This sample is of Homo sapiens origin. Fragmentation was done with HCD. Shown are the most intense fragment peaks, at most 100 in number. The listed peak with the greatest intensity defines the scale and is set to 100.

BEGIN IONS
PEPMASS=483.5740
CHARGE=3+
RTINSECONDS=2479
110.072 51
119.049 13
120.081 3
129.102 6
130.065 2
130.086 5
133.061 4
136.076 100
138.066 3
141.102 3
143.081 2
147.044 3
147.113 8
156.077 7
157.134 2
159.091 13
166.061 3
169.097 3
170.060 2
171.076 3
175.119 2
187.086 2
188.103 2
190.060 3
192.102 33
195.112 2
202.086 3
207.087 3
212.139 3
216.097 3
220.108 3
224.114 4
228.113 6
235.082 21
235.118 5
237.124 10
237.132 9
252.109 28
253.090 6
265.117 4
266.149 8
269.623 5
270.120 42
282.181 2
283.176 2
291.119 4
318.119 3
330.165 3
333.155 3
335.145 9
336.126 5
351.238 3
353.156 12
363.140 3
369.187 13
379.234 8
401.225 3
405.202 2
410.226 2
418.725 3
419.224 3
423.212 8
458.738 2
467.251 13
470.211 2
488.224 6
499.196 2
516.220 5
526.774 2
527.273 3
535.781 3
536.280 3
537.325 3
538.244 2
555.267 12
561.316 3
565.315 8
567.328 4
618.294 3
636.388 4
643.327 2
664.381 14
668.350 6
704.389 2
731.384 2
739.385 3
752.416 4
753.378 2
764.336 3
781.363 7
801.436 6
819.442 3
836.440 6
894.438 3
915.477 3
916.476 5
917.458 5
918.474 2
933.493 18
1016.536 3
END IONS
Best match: YTNHPPALWVHN
Estimated confidence: 0.99
Mods: none
Elemental formula: C68H93N19O17
Theoretical neutral mass: 1447.6997 Da
Precursor mass error: +0.3 ppm
Backbone bonds with an ion: 11 of 11
Stretches of unproven order: none
Fragment assignments: 110.072 = imm. H; 133.061 = y1; 136.076 = imm. Y; 141.102 = PA-CO internal; 159.091 = imm. W; 169.097 = PA internal; 188.103 = TN-CO internal; 195.112 = PP internal; 216.097 = TN internal; 235.118 = HP internal; 237.124 = a2; 237.132 = VH internal; 252.109 = y2-H2O; 253.090 = y2-NH3; 265.117 = b2; 266.149 = PPA internal; 269.623 = y4-NH3^2+; 270.120 = y2; 282.181 = PAL internal; 335.145 = TNH-H2O internal; 353.156 = TNH internal; 369.187 = y3; 379.234 = PPAL internal; 418.725 = y7^2+; 419.224 = y7^2+ 13C; 423.212 = WVH internal; 458.738 = y8-NH3^2+; 467.251 = y8^2+; 488.224 = a4; 499.196 = b4-NH3; 516.220 = b4; 535.781 = y9^2+; 536.280 = y9^2+ 13C; 538.244 = y4-NH3; 555.267 = y4; 565.315 = PPALW internal; 567.328 = PALWV internal; 643.327 = y11^2+; 664.381 = PPALWV internal; 668.350 = y5; 704.389 = PALWVH internal; 739.385 = y6; 764.336 = b7-NH3; 781.363 = b7; 836.440 = y7; 894.438 = b8; 933.493 = y8